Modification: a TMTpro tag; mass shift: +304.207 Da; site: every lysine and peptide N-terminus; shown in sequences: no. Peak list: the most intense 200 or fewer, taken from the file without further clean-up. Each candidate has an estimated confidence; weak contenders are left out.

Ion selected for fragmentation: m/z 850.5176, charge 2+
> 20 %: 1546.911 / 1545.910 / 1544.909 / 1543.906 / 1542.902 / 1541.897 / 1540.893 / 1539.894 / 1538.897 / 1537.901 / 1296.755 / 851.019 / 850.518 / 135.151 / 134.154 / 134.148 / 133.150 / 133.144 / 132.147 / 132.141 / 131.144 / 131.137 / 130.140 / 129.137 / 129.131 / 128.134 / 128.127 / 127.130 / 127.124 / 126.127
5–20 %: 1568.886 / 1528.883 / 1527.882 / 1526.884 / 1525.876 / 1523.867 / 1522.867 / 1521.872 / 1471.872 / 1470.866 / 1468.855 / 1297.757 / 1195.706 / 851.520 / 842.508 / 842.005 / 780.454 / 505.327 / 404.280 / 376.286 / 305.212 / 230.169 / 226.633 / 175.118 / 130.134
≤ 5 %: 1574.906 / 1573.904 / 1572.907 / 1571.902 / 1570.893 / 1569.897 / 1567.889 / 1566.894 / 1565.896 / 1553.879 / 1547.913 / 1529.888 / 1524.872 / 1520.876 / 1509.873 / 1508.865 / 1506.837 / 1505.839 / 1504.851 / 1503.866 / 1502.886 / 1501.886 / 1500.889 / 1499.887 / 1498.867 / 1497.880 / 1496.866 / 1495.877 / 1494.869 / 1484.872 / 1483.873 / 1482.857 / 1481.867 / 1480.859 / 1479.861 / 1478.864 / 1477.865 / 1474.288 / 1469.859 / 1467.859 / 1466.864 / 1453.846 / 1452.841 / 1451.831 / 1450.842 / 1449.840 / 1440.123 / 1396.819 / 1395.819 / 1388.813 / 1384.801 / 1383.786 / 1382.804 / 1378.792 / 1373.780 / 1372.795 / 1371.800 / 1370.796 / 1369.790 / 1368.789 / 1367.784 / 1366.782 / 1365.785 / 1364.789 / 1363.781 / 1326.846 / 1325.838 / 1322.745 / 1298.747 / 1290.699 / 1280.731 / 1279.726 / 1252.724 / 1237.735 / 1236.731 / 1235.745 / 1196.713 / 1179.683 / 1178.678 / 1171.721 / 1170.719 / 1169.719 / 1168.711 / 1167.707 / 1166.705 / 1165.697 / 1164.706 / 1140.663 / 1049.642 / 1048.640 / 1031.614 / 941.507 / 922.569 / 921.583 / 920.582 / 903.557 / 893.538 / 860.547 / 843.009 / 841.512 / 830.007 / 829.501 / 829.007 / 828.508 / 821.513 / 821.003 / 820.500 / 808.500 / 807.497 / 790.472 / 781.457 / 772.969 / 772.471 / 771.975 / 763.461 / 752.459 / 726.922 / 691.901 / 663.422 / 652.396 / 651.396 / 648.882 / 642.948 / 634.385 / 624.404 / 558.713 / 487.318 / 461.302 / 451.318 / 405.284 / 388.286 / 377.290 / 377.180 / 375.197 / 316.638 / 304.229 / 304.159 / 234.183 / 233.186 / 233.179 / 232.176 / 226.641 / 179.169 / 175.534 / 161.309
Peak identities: y1 = 175.118; y2 = 304.159; y3 = 375.197; y4 = 807.497; y5 = 920.582; y6 = 1048.640; y7 = 1195.706; y8 = 1296.755; y8++ = 648.882; b1 = 404.280; b2 = 505.327; b3 = 652.396; b4 = 780.454; b5 = 893.538; b6 = 1325.838; b6++ = 663.422; b8++ = 763.461; y4-NH3 = 790.472; y5-NH3 = 903.557; y6-NH3 = 1031.614; y7-NH3 = 1178.678; y8-NH3 = 1279.726; b2-H2O = 487.318; b3-H2O = 634.385; a1 = 376.286; a3 = 624.404; a4 = 752.459; precursor-H2O++ = 841.512; precursor-NH3++ = 842.005; precursor++ = 850.518; int. TFQ = 377.180; int. FQLK = 821.513; whole tag = 305.212; reporter = 126.127; reporter = 127.124; reporter = 127.130; reporter = 128.127; reporter = 128.134; reporter = 129.131; reporter = 129.137; reporter = 130.134; reporter = 130.140; reporter = 131.137; reporter = 131.144; reporter = 132.141; reporter = 132.147; reporter = 133.144; reporter = 133.150; reporter = 134.148; reporter = 134.154; reporter = 135.151; a1 13C = 377.290; b1 13C = 405.284; b4 13C = 781.457; y4 13C = 808.500; precursor-NH3++ 13C = 842.508; precursor-NH3++ 13C2 = 843.009; precursor++ 13C = 851.019; precursor++ 13C2 = 851.520; y5 13C = 921.583; y6 13C = 1049.642; y7-NH3 13C = 1179.683; y7 13C = 1196.713; y8-NH3 13C = 1280.731; y8 13C = 1297.757; b6 13C = 1326.846
Candidate sequences:
- VTFQLKAER	99%
Chemical formula: C65[13C]14H132N16[15N]4O20
Monoisotopic mass: 1699.0278 Da
Mass error: -4.2 ppm
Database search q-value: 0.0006
Residues whose order the peaks leave open: none

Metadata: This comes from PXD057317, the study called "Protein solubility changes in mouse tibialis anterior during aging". Sample from Mus musculus. Recorded for this sample: material: tibialis anterior muscle; fraction: 30. Digest: trypsin. Acquisition details: instrument Orbitrap Exploris 480, fragmentation HCD.